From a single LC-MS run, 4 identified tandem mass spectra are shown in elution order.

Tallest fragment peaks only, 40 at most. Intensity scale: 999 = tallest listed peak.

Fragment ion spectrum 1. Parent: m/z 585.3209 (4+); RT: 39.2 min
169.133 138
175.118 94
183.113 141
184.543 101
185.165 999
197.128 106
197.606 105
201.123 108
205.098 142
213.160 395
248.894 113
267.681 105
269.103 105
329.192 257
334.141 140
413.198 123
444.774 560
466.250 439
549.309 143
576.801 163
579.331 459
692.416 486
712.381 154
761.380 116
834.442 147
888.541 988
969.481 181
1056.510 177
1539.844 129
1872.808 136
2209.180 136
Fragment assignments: 175.118 y1 +R; 329.192 y3 +PG; 466.250 y4 +H; 579.331 y5 +I; 692.416 y6 +I; 888.541 y8 +PV; 444.774 y8++; 213.160 b2 +VL; 185.165 a2; 169.133 internal-PV-CO; 197.128 internal-PV
Rank 1: VLQATAHAQAQLGC(cam)PVIIHPGR picked at isotope +1 (90%)

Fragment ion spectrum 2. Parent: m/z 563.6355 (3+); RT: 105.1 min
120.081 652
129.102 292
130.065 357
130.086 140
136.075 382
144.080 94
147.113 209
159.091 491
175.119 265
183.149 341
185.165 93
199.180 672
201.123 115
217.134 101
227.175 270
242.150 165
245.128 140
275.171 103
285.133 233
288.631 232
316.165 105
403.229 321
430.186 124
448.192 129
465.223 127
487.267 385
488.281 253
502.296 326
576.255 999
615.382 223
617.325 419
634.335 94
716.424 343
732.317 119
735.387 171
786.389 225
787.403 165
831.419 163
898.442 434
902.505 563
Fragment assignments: 147.113 y1 +K; 275.171 y3 +GA; 403.229 y5 +GA; 502.296 y6 +V; 615.382 y7 +L; 716.424 y8 +T; 902.505 y9 +W; 285.133 b2 +HF; 448.192 b3 +Y; 576.255 b4 +Q; 288.631 b4++; 786.389 b6 +PI; 129.102 y1-H2O; 130.086 y1-NH3; 201.123 y2-NH3; 430.186 b3-H2O; 634.335 b10-H2O++; 120.081 immonium F; 136.075 immonium Y; 159.091 immonium W
Rank 1: HFYQPIWTLVGAGAK picked at isotope +1 (90%)

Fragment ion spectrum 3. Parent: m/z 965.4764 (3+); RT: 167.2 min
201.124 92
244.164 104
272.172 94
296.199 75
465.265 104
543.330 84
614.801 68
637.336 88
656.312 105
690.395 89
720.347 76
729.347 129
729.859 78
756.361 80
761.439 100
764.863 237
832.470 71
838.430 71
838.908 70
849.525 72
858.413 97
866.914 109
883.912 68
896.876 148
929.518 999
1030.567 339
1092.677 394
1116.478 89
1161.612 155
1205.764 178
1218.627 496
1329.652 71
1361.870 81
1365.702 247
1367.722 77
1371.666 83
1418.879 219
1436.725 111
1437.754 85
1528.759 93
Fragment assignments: 272.172 y2 +PR; 543.330 y5 +SAL; 690.395 y6 +F; 761.439 y7 +A; 832.470 y8 +A; 929.518 y9 +P; 465.265 y9++; 1030.567 y10 +T; 1161.612 y11 +M; 1218.627 y12 +G; 1365.702 y13 +F; 1436.725 y14 +A; 637.336 b5; 614.801 b10++; 1329.652 b11 +T; 729.347 b12++ +Q; 764.863 b13++ +A; 866.914 b15++ +FG; 656.312 b11-H2O++; 720.347 b12-H2O++; 756.361 b13-NH3++; 858.413 b15-NH3++; 201.124 internal-LS
Rank 1: KEEHLSIEDFTQAFGMTPAAFSALPR picked at isotope +1 (90%)

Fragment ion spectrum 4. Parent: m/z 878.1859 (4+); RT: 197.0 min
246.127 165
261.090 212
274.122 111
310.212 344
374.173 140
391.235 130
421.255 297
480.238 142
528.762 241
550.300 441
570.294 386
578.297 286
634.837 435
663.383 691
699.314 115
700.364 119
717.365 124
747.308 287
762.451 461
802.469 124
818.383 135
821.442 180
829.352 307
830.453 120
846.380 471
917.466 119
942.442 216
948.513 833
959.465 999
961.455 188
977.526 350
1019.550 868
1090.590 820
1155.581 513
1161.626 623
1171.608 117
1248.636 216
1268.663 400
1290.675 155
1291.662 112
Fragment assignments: 421.255 y3 +FVR; 550.300 y4 +E; 663.383 y5 +L; 762.451 y6 +V; 948.513 y8 +AD; 1019.550 y9 +A; 1090.590 y10 +A; 1161.626 y11 +A; 1290.675 y12 +E; 747.308 b7; 846.380 b8 +V; 959.465 b9 +I; 1155.581 b11 +PV; 1268.663 b12 +L; 829.352 b8-NH3; 942.442 b9-NH3; 818.383 a8; 261.090 internal-ME; 274.122 internal-MAA; 310.212 internal-VIP; 374.173 internal-LME; 570.294 internal-PVLME; 717.365 internal-PVLMEF
Rank 1: FPDMAANVIPVLMEFLSDNNEAAAADVLEFVR picked at isotope +1 (90%)

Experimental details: In terms of species, the sample is from Homo sapiens. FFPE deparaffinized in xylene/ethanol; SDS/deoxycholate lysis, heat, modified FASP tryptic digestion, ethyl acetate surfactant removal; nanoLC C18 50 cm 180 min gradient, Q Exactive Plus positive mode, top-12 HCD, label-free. Conditions of this sample: material: colon mucosal biopsy (sigmoid colon); clinical group: healthy; treatment: snap frozen; time: 0 min before stabilization; method: label-free nanoLC-MS/MS, Q Exactive Plus, positive HCD. Enzyme: trypsin. How were the ions fragmented? By HCD.